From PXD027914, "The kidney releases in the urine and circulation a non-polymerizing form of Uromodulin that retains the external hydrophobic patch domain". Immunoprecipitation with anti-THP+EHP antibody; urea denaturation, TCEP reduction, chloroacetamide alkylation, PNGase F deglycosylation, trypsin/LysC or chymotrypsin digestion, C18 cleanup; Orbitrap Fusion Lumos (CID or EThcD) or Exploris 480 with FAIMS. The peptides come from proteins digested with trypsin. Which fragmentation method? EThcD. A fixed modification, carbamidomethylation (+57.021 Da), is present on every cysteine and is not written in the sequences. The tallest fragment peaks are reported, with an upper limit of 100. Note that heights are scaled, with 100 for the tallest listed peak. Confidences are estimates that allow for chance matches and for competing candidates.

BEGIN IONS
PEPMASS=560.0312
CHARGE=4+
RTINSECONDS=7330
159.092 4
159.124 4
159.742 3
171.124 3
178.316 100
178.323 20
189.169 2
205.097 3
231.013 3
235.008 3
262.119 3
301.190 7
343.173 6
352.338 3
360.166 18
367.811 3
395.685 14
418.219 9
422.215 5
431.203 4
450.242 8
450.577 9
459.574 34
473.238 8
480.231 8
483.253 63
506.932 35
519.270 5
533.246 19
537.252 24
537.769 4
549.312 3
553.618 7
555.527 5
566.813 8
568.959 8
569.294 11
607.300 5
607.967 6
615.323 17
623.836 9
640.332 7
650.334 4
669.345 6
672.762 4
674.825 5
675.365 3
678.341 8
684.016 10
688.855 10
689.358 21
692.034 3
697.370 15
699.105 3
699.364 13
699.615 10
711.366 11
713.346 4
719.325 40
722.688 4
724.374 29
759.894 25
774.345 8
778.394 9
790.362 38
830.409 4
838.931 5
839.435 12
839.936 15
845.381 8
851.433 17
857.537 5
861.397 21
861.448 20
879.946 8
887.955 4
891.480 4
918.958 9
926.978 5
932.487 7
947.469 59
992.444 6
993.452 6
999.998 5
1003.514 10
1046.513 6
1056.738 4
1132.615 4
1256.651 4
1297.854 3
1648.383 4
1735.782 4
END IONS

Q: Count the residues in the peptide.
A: 19 residues long.

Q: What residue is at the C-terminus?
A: W, tryptophan.

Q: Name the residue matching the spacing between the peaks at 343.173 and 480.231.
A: The observed gap, 137.058, agrees with the residue mass of histidine (H), 137.059.

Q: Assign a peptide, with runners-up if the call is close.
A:
1. SHTHGLQLLQNFAAWDGRW (prob. 99%)

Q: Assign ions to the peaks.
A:
159.092	Imm-W
205.097	y1
262.119	internal NF
343.173	c3
360.166	y5++
395.685	y6++
418.219	y3
431.203	y7++
459.574	b12+++
480.231	c4
483.253	b13+++
506.932	b14+++
533.246	y4
537.252	c5
555.527	precursor-H2O++++
566.813	c10++
568.959	b15+++
569.294	b15+++ isotope
607.300	b16+++
615.323	b11++
623.836	c11++
650.334	c6
678.341	b18+++
684.016	c18+++
688.855	b12++
697.370	c12++
719.325	y5
724.374	b13++
759.894	b14++
774.345	z6
778.394	c7
790.362	y6
845.381	z7
851.433	z14++
861.397	y7
861.448	c15++
879.946	z15++
887.955	y15++
891.480	c8
918.958	c16++
947.469	c17++
992.444	z8
993.452	z8+H
1132.615	c10

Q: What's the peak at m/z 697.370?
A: Ion: c12++. m/z: 697.370. Corresponds to the first 12 residues (SHTHGLQLLQNF), charge 2+.

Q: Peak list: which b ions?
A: b11, b12, b13, b14, b15, b16 and b18.

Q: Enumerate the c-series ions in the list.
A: c3, c4, c5, c6, c7, c8, c10, c11, c12, c15, c16, c17 and c18.

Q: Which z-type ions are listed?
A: z6, z7, z8, z14 and z15.